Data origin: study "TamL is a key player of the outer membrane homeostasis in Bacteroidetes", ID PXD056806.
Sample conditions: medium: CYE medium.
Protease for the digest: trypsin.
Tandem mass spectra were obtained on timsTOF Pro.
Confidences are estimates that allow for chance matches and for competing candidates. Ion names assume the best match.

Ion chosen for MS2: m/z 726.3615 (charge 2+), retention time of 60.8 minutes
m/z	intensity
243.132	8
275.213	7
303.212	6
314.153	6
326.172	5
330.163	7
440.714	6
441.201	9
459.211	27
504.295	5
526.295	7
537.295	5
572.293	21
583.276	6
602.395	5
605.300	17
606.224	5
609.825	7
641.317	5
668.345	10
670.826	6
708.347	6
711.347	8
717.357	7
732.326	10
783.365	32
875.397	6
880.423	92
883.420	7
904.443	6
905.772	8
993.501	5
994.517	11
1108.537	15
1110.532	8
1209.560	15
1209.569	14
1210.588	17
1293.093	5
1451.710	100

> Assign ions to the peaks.
  243.132 b2
  275.213 y2
  326.172 b3-H2O
  330.163 internal TDI
  440.714 y7²⁺
  441.201 b4-H2O
  459.211 b4
  537.295 y4
  572.293 b5
  605.300 y10²⁺
  606.224 internal PDMFD
  668.345 y5
  717.357 precursor-H2O²⁺
  783.365 y6
  880.423 y7
  993.501 y8
  1108.537 y9
  1209.569 y10
  1451.710 precursor

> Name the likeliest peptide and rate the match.
LETDIPDMFDKK (99%)

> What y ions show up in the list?
y2, y4, y5, y6, y7, y8, y9 and y10.